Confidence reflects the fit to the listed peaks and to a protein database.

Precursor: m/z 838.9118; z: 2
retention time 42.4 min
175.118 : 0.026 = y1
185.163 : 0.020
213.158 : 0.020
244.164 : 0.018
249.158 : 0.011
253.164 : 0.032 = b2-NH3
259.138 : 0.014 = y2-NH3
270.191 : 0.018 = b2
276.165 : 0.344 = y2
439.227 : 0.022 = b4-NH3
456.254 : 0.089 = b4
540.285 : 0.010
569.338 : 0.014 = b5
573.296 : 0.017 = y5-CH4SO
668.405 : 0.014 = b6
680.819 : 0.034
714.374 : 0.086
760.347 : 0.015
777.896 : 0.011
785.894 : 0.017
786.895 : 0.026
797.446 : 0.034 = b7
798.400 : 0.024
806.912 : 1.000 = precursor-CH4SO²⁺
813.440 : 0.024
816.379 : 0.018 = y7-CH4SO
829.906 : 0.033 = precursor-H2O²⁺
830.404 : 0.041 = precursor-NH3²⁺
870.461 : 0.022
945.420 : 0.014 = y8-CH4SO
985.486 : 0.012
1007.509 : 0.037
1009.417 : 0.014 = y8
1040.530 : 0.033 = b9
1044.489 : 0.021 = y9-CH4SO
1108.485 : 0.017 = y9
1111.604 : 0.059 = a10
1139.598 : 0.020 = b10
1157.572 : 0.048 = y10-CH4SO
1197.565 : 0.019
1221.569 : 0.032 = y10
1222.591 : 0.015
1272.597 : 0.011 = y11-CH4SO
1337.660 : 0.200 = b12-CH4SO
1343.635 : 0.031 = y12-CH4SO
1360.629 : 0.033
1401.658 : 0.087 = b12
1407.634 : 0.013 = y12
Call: IRADIVENQ[Deamidated]VM[Oxidation]DTR 85% / IRADIVEN[Deamidated]QVM[Oxidation]DTR 15%
Localization is not certain.
Mods: deamidation on Q9 and oxidation on M11
Formula: C68H117N21O26S
Theoretical neutral mass: 1675.8199 Da
Error: -6.5 ppm
Explained intensity: 84%
From protein: Glutathione S-transferase Mu 1 (Gstm1, P10649)
Species: Mus musculus
Measured neutral mass: 1675.809 Da

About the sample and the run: The biological material was derived from Mus musculus. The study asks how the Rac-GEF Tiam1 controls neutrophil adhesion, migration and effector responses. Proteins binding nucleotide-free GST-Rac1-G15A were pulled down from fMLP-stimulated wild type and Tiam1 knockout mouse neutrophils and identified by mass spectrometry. Sample conditions: material: neutrophils; treatment: fMLP; bait GST-Rac1-G15A; extract: GST-Rac1-G15A pull-down, high-pH reversed-phase fractions. Peptides were generated by digestion with trypsin. Instrument: Orbitrap Fusion Lumos (fragmentation by HCD).